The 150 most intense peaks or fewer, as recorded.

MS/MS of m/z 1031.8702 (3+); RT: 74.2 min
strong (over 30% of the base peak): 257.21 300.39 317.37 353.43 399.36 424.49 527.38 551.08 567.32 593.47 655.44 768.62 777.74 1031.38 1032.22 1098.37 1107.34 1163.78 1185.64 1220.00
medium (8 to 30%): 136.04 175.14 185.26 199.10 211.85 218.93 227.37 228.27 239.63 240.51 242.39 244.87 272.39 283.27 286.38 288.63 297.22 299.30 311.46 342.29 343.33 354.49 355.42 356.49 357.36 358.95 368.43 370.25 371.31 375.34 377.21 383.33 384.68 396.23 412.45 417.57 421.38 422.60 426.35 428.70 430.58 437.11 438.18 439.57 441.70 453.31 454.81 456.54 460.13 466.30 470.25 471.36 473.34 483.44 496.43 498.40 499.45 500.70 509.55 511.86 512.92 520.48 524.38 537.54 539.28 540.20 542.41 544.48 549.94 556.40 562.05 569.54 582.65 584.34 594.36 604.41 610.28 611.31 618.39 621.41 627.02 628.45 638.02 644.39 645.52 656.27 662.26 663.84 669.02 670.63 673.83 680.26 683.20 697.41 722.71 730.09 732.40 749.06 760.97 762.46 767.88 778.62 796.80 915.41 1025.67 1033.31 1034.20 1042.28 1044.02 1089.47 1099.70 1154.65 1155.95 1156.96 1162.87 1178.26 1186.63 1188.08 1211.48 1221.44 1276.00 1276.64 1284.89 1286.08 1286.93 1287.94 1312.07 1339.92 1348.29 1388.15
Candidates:
* ADIVQQLLQ(deam)QGASPNAATTSGYTPLHLAAR	uncertain
* ADIVQQLLQQGASPN(deam)AATTSGYTPLHLAAR	outside chance
* ADIVQQLLQQ(deam)GASPNAATTSGYTPLHLAAR	outside chance
Localization is not certain.
Source protein: Ankyrin-3 (Ank3, G5E8K5) | Residues: 495-524
Annotation (first sequence):
136.04: imm(Y)
175.14: y1
300.39: b3
317.37: y3
399.36: b4
430.58: y4
527.38: b5
567.32: y5
593.47: y11(2+)
655.44: b6
656.27: b6 13C
768.62: b7
777.74: y7
778.62: y7 13C
1107.34: y22(2+)
1163.78: y23(2+)
1185.64: y11
1186.63: y11 13C
1220.00: y24(2+)
1348.29: y26(2+)

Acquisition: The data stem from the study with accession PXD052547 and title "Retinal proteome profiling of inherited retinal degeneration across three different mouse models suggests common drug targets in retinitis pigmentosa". The material is from Mus musculus. Sample conditions: material: retina; genotype: RhoP23H/WT heterozygous; health: retinitis pigmentosa model (autosomal dominant). Protease used: trypsin. Note that the data were acquired on Orbitrap Fusion Lumos with HCD fragmentation. Low-resolution MS/MS; allow 0.5 m/z on fragment masses.